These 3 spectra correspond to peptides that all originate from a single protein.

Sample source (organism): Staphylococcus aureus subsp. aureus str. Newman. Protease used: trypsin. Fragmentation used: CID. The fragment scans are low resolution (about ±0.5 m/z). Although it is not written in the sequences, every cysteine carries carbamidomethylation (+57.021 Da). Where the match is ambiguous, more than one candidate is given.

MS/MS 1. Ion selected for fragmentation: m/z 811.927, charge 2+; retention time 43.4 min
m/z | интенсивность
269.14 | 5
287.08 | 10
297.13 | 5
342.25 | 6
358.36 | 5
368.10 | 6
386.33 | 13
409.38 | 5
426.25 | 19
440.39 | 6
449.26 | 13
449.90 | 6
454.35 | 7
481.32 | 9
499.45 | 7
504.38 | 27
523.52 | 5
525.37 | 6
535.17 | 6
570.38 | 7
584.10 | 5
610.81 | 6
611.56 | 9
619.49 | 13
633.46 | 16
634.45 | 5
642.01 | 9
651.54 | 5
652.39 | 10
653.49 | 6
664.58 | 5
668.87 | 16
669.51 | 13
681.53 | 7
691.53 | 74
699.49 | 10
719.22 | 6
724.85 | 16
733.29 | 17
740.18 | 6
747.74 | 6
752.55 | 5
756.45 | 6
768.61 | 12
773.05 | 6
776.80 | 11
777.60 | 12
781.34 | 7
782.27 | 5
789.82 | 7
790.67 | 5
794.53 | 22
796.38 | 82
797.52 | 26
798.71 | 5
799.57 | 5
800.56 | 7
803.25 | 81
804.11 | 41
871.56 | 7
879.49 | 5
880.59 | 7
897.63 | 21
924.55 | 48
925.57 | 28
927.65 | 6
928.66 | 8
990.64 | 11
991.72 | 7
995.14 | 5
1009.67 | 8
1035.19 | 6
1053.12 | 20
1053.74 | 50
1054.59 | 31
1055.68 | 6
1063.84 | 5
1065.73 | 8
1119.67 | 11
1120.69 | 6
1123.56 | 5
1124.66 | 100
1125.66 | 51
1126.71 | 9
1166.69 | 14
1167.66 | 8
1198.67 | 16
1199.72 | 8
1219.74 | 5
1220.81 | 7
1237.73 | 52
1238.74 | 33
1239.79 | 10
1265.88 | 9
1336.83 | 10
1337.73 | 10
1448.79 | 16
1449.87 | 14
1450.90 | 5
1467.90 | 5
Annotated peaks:
504.38 → y4
633.46 → y5
796.38 → y6
924.55 → y7
1053.74 → y8
1124.66 → y9
1237.73 → y10
619.49 → y10^2
1336.83 → y11
668.87 → y11^2
733.29 → y12^2
776.80 → y13^2
287.08 → b3
386.33 → b4
499.45 → b5
570.38 → b6
699.49 → b7
990.64 → b9
1119.67 → b10
1448.79 → b13
1219.74 → y10-H2O
269.14 → b3-H2O
481.32 → b5-H2O
681.53 → b7-H2O
358.36 → a4
799.57 → a8
803.25 → precursor-H2O^2
634.45 → y5 isotope
797.52 → y6 isotope
925.57 → y7 isotope
991.72 → b9 isotope
1054.59 → y8 isotope
1120.69 → b10 isotope
1125.66 → y9 isotope
1238.74 → y10 isotope
1337.73 → y11 isotope
1449.87 → b13 isotope
Likeliest peptide: ASQVLAEKYETIDR
How sure: 99%

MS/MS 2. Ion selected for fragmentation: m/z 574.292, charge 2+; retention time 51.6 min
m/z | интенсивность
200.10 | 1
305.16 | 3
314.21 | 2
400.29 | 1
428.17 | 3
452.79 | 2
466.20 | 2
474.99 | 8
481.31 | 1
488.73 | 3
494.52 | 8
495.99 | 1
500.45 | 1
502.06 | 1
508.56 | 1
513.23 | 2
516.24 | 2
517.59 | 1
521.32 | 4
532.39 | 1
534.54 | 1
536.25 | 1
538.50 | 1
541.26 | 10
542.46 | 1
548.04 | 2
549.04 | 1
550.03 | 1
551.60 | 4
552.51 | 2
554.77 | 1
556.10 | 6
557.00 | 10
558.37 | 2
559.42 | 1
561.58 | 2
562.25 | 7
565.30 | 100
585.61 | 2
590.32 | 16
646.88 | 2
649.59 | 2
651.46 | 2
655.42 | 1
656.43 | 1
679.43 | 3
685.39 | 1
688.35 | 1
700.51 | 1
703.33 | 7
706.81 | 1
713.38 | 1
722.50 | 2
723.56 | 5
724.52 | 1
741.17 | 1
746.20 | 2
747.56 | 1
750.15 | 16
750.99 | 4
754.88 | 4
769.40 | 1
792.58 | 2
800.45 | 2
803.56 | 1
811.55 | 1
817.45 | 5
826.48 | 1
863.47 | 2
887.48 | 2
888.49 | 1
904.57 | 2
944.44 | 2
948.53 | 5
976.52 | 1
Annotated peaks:
305.16 → y3
590.32 → y6
703.33 → y7
817.45 → y8
948.53 → y9
474.99 → y9^2
428.17 → b4-NH3
541.26 → b5-NH3
565.30 → precursor-H2O^2
Likeliest peptide: QAMNIDGLGTK
How sure: 99%

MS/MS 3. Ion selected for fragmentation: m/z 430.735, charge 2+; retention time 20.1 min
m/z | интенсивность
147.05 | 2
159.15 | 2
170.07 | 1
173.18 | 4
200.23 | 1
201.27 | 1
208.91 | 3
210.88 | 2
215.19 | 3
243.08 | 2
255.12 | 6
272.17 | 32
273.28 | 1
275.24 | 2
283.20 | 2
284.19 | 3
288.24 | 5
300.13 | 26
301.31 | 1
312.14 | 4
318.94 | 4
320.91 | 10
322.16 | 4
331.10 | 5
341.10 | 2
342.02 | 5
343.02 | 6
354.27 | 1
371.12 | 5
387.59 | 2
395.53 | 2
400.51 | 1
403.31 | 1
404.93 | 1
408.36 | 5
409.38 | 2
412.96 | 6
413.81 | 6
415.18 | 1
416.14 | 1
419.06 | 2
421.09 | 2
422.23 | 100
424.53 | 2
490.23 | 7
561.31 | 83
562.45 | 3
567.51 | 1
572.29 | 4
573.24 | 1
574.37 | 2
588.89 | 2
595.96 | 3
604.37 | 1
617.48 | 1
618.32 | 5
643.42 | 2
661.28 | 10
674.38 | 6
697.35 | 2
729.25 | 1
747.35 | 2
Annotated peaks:
490.23 → y5
561.31 → y6
674.38 → y7
300.13 → b2
371.12 → b3
643.42 → b6
272.17 → a2
562.45 → y6 isotope
Likeliest peptide: WLASQGAK
How sure: 99%

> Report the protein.
DNA ligase (ligA, A6QID2).

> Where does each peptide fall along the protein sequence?
QAMNIDGLGTK (439-449), ASQVLAEKYETIDR (516-529), WLASQGAK (613-620).

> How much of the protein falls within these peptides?
The peptides include 33 of the 667 residues of the protein (5%).